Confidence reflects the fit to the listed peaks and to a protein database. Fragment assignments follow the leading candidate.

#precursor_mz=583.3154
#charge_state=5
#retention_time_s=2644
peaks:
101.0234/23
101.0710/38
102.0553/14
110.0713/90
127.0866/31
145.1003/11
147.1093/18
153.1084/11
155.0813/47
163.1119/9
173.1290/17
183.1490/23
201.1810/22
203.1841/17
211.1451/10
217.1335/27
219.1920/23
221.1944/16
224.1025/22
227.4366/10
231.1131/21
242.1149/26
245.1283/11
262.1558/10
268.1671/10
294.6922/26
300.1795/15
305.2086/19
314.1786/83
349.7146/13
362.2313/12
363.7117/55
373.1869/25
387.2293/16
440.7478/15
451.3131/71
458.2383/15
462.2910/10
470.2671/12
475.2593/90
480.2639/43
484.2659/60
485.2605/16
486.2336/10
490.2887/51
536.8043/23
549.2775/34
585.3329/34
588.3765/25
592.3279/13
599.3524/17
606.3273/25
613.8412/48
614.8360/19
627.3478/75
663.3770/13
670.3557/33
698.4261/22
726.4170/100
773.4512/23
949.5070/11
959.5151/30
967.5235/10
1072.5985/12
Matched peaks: 101.0710 imm Q, 102.0553 imm E, 110.0713 imm H, 127.0866 internal PG-CO, 155.0813 internal PG, 183.1490 internal PL-CO, 211.1451 internal PL, 217.1335 internal PF-CO, 224.1025 internal PGS-H2O, 242.1149 internal PGS, 245.1283 internal PF, 268.1671 internal GPL, 294.6922 y2++, 314.1786 b3++, 362.2313 b1, 363.7117 b4++, 373.1869 internal PFQ, 387.2293 y5++, 440.7478 b6++, 451.3131 y1, 462.2910 a2, 475.2593 b7-H2O++, 480.2639 y7++, 484.2659 b7++, 486.2336 internal PGSPF, 490.2887 b2, 536.8043 y8++, 585.3329 y9++, 588.3765 y2, 599.3524 a3, 606.3273 b9++, 613.8412 y10++, 627.3478 b3, 663.3770 y11++, 670.3557 b10++, 698.4261 y4-H2O, 726.4170 b4, 773.4512 y5, 949.5070 b7-H2O, 959.5151 y7, 967.5235 b7, 1072.5985 y8
Sequence: (+304.21)-GQHVPGSPFQFTVGPLGEGGAHK(+304.21) - 99%
PTMs: an iTRAQ 8-plex tag on the N-terminus and an iTRAQ 8-plex tag on K23
Monoisotopic mass: 2911.5554 Da
Precursor mass error: -5.1 ppm
Share of listed intensity explained: 80%
Cleavages seen: 16 of 22
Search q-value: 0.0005
Measured neutral mass: 2911.541 Da

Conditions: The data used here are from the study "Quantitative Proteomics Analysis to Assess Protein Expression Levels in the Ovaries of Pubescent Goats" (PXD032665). The sample originates from Capra hircus. Recorded for this sample: strain: Anhui white goat; material: ovary; itraq mix: prepubertal and pubertal ovaries. Enzyme: trypsin. What were the spectra measured on? Q Exactive HF.